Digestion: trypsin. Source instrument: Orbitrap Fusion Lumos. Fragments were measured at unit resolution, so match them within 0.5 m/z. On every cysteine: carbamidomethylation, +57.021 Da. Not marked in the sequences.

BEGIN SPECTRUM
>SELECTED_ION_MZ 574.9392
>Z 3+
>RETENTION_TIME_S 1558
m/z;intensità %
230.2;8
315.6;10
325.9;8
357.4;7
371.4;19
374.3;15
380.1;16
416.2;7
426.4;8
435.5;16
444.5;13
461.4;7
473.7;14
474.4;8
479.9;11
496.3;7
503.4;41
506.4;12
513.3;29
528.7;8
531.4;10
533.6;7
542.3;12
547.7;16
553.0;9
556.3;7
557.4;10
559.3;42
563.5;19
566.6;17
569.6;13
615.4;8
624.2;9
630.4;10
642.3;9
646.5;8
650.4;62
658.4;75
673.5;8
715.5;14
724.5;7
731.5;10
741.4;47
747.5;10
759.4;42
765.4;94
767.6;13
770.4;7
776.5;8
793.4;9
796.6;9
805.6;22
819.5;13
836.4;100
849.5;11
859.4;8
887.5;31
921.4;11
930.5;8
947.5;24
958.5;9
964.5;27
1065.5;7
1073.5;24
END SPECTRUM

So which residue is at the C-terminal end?
R (arginine).

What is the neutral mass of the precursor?
1721.796 Da, found by subtracting 1.00728 from the m/z and multiplying the difference by 3.

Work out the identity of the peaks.
325.9 (y5(2+)); 357.4 (y3-NH3); 371.4 (b7-H2O(2+)); 374.3 (y3); 380.1 (b7(2+)); 435.5 (b8-H2O(2+)); 444.5 (b8(2+)); 479.9 (b9(2+)); 503.4 (y4); 533.6 (y9(2+)); 559.3 (b5); 630.4 (a6); 650.4 (y5); 658.4 (b6); 741.4 (b7-H2O); 759.4 (b7); 765.4 (y6); 819.5 (y7-NH3); 836.4 (y7); 887.5 (b8); 947.5 (y8-NH3); 958.5 (b9); 964.5 (y8); 1065.5 (y9); 1073.5 (b10)

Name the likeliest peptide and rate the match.
DGRTEVTQADFEQAR, 99%